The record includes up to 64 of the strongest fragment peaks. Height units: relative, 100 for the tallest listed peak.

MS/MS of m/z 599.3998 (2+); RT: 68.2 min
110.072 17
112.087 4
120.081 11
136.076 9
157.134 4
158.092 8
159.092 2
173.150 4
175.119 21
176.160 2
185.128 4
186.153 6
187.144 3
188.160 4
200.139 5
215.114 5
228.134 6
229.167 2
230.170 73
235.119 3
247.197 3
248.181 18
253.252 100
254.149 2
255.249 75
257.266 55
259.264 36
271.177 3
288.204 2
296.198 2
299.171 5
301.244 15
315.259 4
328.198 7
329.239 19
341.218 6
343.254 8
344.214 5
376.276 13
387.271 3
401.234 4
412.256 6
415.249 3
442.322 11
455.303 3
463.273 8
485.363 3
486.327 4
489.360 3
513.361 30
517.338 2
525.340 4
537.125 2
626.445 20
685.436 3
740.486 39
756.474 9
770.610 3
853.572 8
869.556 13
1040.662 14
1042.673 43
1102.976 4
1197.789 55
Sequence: (+229.16)-VLAINILGR
Posterior probability: 99%
Modifications: a TMT 6/10/11-plex tag on the N-terminus
Formula: C52[13C]4H101N14[15N]O13
Calculated monoisotopic mass: 1196.7808 Da
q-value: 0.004
Order taken from the database: L7-G8
What each peak is: {"112.087": "Imm-R-NH3", "158.092": "y1-NH3+", "175.119": "y1+", "215.114": "y2-NH3+", "230.170": "intact tag", "299.171": "int AIN", "301.244": "a1+", "328.198": "y3-NH3+", "329.239": "b1+", "341.218": "int INI", "412.256": "int LAIN", "442.322": "b2+", "485.363": "a3+", "513.361": "b3+", "626.445": "b4+", "685.436": "y6+", "740.486": "b5+", "756.474": "y7+", "853.572": "b6+", "869.556": "y8+", "1197.789": "precursor+"}

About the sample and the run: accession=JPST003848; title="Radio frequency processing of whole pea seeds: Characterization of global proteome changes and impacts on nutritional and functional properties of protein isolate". Taxon: Lathyrus oleraceus subsp. oleraceus. Digestion protease: trypsin. Analysis was carried out on Q Exactive.